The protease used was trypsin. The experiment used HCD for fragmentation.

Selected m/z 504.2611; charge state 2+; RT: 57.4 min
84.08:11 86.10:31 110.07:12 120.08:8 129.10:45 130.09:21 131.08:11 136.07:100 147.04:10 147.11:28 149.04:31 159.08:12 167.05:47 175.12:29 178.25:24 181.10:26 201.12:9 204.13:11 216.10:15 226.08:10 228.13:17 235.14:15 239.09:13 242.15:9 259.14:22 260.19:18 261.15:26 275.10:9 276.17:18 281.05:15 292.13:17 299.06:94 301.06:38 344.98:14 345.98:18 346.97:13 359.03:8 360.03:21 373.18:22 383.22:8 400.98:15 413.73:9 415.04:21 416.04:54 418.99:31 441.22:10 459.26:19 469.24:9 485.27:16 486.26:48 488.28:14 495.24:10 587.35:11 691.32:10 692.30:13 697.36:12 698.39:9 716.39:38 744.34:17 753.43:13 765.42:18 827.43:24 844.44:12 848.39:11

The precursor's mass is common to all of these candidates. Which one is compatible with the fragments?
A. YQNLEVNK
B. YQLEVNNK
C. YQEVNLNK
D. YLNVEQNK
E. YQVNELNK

Selected: C, YQEVNLNK. For the b and y ions, the match counts are 5 for A, 5 for B, 7 for C, 3 for D and 5 for E.

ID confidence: 99%
Interpreted peaks:
imm(K-17) 84.08
imm(L/I) 86.10
y1-18 129.10
y1-17 130.09
imm(Y) 136.07
y1 147.11
y2 261.15
b2-17 275.10
b2 292.13
y7-18(2+) 413.73
y4 488.28
y5 587.35
y6-18 698.39
y6 716.39
y7-17 827.43
y7 844.44